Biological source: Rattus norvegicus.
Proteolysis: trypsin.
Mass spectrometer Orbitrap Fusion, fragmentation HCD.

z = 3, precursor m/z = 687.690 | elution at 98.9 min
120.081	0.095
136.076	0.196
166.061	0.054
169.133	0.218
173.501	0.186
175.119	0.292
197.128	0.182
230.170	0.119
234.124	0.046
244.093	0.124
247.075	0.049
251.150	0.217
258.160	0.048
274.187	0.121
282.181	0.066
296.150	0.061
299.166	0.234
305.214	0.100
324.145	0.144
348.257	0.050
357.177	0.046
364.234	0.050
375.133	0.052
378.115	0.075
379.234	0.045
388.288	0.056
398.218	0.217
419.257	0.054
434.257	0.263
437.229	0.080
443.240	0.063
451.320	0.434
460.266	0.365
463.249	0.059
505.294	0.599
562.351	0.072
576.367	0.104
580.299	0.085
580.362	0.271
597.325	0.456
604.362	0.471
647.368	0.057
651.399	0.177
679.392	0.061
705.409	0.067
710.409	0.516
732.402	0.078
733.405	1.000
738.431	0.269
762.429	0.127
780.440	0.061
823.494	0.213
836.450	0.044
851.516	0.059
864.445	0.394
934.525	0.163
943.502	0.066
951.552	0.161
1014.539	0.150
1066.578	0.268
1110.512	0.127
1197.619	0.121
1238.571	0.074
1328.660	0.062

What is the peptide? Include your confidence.
(+304.21)-EAVEMMDQIIHWVR
Match probability: 0.99

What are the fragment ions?
- 175.119: y1
- 274.187: y2
- 460.266: y3
- 597.325: y4
- 299.166: y4++
- 710.409: y5
- 823.494: y6
- 951.552: y7
- 1066.578: y8
- 1197.619: y9
- 1328.660: y10
- 434.257: b1
- 505.294: b2
- 604.362: b3
- 733.405: b4
- 864.445: b5
- 1110.512: b7
- 1238.571: b8
- 443.240: y3-NH3
- 580.299: y4-NH3
- 934.525: y7-NH3
- 576.367: a3
- 705.409: a4
- 836.450: a5
- 244.093: internal DQ
- 247.075: internal MD
- 251.150: internal IH
- 296.150: internal HW-CO
- 324.145: internal HW
- 357.177: internal DQI
- 364.234: internal IIH
- 375.133: internal MDQ
- 378.115: internal MMD
- 437.229: internal IHW
- 305.214: tag ion

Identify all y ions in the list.
y1, y2, y3, y4, y5, y6, y7, y8, y9 and y10.

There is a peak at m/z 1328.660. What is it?
m/z 1328.660, ion y10, the last 10 residues (MMDQIIHWVR), charge 1+.

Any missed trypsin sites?
Zero missed sites.

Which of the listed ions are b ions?
b1, b2, b3, b4, b5, b7 and b8.